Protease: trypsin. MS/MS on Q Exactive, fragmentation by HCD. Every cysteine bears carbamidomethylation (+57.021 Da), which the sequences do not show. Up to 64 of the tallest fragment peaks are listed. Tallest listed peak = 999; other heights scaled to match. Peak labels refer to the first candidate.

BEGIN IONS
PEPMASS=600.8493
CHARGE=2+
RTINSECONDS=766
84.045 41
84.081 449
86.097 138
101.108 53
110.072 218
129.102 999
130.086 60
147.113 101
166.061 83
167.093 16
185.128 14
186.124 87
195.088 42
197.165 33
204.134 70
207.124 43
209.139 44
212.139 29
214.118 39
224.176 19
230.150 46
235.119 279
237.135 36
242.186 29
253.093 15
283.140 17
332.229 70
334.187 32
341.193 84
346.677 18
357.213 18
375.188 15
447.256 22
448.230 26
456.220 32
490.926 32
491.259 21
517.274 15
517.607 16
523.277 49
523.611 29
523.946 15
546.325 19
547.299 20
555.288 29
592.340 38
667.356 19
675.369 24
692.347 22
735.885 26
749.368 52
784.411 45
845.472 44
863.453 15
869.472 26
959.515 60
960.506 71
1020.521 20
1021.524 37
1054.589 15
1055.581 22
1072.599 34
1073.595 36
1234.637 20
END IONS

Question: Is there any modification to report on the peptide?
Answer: No modifications to list.

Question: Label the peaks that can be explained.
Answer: 129.102 [y1-H2O] | 84.081 [immonium K-NH3] | 86.097 [immonium L/I] | 147.113 [y1] | 332.229 [y3] | 959.515 [y9] | 130.086 [y1-NH3] | 101.108 [a1] | 845.472 [y8] | 84.045 [immonium E-H2O] | 592.340 [prec-NH3^2+] | 1073.595 [y10 isotope] | 1072.599 [y10] | 242.186 [b2] | 869.472 [b8] | 675.369 [y6] | 447.256 [y4] | 1055.581 [y10-NH3] | 224.176 [b2-H2O] | 546.325 [y5] | 1054.589 [b10]

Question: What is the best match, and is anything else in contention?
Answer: KLNGIEVDGKK
P(correct): 90%
Probably co-isolated: TKPHVNVGTIGHVDHGK, 3+, precursor 599.32. Ions: 204.134 [y2] | 230.150 [b2] | 341.193 [y3] | 456.220 [y4] | 555.288 [y5] | 692.347 [y6] | 749.368 [y7] | 1020.521 [y10]